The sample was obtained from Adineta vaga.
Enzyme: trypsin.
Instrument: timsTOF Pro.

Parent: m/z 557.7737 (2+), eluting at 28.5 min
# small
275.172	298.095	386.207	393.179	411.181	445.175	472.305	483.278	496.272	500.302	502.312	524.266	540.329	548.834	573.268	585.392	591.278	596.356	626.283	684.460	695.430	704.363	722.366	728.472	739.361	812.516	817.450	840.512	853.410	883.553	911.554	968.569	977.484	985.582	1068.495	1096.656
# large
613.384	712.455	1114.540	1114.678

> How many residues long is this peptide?
9 residues long.

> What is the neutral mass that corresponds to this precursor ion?
1113.533 Da, where the mass equals 2 times (m/z − 1.00728).

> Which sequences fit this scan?
HC[Carbamidomethyl]ILPTMDK
Confidence: confident

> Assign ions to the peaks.
ion	m/z
y3 +MDK	393.179
y5 +PT	591.278
y6 +L	704.363
y7 +I	817.450
y8 +C[Carbamidomethyl]	977.484
b2 +HC[Carbamidomethyl]	298.095
b3 +I	411.181
b4 +L	524.266
b6 +PT	722.366
b7 +M	853.410
y5-H2O	573.268
a4	496.272
precursor	1114.540
Further peaks fit a co-eluting peptide: RVMLLVQAGK [z=2] - y3 275.172, b4 500.302, b5 613.384, b6 712.455, y7 728.472, b7 840.512, b8 911.554, b9 968.569